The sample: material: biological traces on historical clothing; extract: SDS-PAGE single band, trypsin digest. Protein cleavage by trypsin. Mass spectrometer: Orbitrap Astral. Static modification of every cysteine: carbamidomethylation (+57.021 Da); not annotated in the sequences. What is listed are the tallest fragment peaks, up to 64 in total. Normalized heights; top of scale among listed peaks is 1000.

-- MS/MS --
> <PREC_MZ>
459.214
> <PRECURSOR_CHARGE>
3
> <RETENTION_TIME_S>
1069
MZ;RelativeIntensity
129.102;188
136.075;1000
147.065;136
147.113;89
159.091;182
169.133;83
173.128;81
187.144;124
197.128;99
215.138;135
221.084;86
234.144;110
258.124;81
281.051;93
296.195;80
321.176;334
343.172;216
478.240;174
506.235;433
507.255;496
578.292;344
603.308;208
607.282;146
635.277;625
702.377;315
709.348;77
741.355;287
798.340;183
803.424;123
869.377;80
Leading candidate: REGYEYAWSSK - secure, 99%
PTMs: none
Molecular formula: C62H86N16O20
Matched intensity: 75%
Backbone bonds with an ion: 8 of 10
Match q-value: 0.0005
Measured neutral mass: 1374.620 Da
Order not shown by the fragments: R1-G3
What each peak is: y1 (147.113), y2 (234.144), y3 (321.176), y4 (507.255), y5 (578.292), y6 (741.355), b3 (343.172), b4 (506.235), b5 (635.277), b6 (798.340), b7 (869.377), y1-H2O (129.102), a4 (478.240), a5 (607.282), internal AW (258.124), Y immonium (136.075), W immonium (159.091)